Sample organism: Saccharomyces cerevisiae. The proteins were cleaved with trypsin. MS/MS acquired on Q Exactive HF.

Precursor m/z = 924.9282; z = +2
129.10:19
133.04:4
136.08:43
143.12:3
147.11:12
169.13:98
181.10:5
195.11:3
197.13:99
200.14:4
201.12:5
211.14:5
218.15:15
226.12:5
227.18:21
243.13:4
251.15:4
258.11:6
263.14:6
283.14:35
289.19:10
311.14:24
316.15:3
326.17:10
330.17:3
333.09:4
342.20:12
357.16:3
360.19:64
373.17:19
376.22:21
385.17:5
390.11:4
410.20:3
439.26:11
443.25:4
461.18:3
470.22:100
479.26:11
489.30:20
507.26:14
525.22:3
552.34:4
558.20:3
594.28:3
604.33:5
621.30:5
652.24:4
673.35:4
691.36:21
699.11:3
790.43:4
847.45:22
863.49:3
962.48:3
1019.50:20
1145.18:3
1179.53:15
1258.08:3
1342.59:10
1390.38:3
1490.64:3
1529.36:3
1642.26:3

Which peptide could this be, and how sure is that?
1. PVYFYC(cam)GDGVSDLSAAK - 99%

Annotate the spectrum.
y1-H2O+ = 129.10; imm C(cam) = 133.04; imm Y = 136.08; y1+ = 147.11; a2+ = 169.13; b2+ = 197.13; y2-H2O+ = 200.14; y2-NH3+ = 201.12; y2+ = 218.15; internal VY = 263.14; internal YF-CO = 283.14; y3+ = 289.19; internal YF = 311.14; internal SDL = 316.15; internal C(cam)GD = 333.09; b3+ = 360.19; y4+ = 376.22; internal C(cam)GDG = 390.11; internal VYF = 410.20; a4+ = 479.26; y5+ = 489.30; b4+ = 507.26; y6+ = 604.33; y7-H2O+ = 673.35; y7+ = 691.36; y8+ = 790.43; y9+ = 847.45; y10+ = 962.48; y11+ = 1019.50; y12+ = 1179.53; y13+ = 1342.59

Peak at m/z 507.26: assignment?
Peak at m/z 507.26, assigned b4+: the first 4 residues (PVYF), charge 1+.

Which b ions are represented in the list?
b2, b3 and b4.